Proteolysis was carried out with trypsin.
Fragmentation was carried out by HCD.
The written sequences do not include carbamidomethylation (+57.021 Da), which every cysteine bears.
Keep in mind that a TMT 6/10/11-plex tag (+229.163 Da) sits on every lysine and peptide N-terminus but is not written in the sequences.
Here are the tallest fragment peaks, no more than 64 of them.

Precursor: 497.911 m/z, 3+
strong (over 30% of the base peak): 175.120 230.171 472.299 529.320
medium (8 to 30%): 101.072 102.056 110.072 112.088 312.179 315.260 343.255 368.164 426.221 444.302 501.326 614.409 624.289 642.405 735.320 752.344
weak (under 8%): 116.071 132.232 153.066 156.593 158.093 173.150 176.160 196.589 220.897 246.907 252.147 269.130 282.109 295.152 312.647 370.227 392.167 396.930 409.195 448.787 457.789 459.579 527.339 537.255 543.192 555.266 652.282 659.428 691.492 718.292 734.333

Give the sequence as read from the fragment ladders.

Converting the precursor at m/z 497.911 (3+) to neutral mass gives 1490.711 Da.

The y series goes from the C-terminus, and its starting value is water plus a proton (19.018):
y1 175.120: +156.102 = R
y2 312.179: +137.059 = H
y3 426.221: +114.042 = N
y4 555.266: +129.045 = E
Last y -> MH+ (whole peptide): 936.45 = an unread stretch

Beginning at a proton (1.007), read the b ions from the N-terminus:
b1 343.255: +342.248 = L/I with the terminal +229.16
b2 472.299: +129.044 = E
b3 529.320: +57.021 = G
b4 642.405: +113.085 = L/I

b 642.405 plus y 555.266 differs from the neutral mass plus two protons by 295.05 = an unread stretch

That gives LEGL<295.05>ENHR; these steps do not settle the rest. Any L could be I.

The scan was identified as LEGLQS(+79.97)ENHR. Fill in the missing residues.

The gap of 295.05 is QS(+79.97), calculated 295.057.
Calculated mass 1490.708 Da; observed 1490.711 Da.

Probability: 99%
Fragment matches: b3 529.32 | b2 472.30 | y1 175.12 | intact tag 230.17 | b1 343.26 | H immonium 110.07 | a4 614.41 | b4 642.41 | Q immonium 101.07 | a1 315.26 | a3 501.33 | y5-H3PO4 624.29 | y3 426.22 | y6-H3PO4 752.34 | a2 444.30 | E immonium 102.06 | R-NH3 immonium 112.09 | y2 312.18 | y2-NH3 295.15 | y4 555.27 | y4-H2O 537.26 | y3-NH3 409.20 | y1-NH3 158.09 | y2^2 156.59 | y5-H3PO4^2 312.65 | y4-H2O^2 269.13